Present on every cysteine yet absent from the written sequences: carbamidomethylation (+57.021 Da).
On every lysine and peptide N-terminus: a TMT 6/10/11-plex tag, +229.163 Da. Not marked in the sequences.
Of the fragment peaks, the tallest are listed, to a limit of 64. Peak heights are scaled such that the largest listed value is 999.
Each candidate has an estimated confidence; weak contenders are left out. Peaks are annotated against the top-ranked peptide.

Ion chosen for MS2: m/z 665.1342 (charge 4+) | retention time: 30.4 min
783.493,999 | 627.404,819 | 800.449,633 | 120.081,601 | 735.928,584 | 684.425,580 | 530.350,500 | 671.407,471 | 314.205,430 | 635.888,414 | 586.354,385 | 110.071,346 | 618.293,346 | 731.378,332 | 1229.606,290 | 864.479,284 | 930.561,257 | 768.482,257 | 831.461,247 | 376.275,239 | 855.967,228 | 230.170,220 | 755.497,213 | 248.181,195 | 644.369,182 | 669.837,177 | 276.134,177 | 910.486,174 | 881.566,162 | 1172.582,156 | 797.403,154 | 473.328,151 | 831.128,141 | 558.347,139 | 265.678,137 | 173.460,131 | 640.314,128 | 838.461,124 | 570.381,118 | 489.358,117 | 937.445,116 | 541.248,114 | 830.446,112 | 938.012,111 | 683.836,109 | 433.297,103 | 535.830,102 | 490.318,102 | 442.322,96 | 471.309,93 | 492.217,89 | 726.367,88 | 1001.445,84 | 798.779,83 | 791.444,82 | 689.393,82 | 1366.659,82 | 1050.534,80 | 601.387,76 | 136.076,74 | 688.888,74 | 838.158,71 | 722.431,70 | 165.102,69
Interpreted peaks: y1 +K = 376.28 | y2 +G = 433.30 | y3 +P = 530.35 | y3^2 = 265.68 | y4 +A = 601.39 | y7^2 +ALR = 471.31 | y8^2 +E = 535.83 | y9^2 +T = 586.35 | y10^2 +V = 635.89 | y11^2 +A = 671.41 | y12^2 +E = 735.93 | y13^2 +E = 800.45 | y14^2 +Q = 864.48 | y15^2 +F = 938.01 | b2 +LV = 442.32 | b3 +Q = 570.38 | b4 +G = 627.40 | b5 +G = 684.43 | b6 +V = 783.49 | b7 +F = 930.56 | y13-H2O^2 = 791.44 | y14-NH3^2 = 855.97 | a6 = 755.50 | internal FQ = 276.13 | imm(F) = 120.08 | tag ion = 230.17
Putative peptide: LVQGGVFQEEAVTEALRAPGK (confidence 0.99)
Molecular formula: C113[13C]8H199N29[15N]2O35
Precursor mass error: +4.6 ppm
Explained intensity: 59%
Bonds covered: 17 of 20
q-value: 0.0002
From protein: 5-oxoprolinase (OPLAH, O14841)
Position in protein: 886-906
Organism: Homo sapiens
Precursor neutral mass: 2656.508 Da
Likely co-fragmented peptide: GFYEALFDGHPPGK [z=3] - b4 = 726.37 | b5 = 797.40 | b6 = 910.49 | b8 = 1172.58 | b9 = 1229.61 | b10 = 1366.66

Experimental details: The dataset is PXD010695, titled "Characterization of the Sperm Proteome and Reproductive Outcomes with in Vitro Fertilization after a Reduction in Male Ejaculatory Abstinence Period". The sample derives from Homo sapiens. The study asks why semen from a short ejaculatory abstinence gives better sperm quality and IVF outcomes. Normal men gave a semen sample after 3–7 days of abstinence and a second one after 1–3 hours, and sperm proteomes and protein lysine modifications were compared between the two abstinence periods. Experimental condition: material: sperm from semen; clinical group: normal. Proteolytic enzyme: trypsin. Acquired on Orbitrap Fusion with HCD.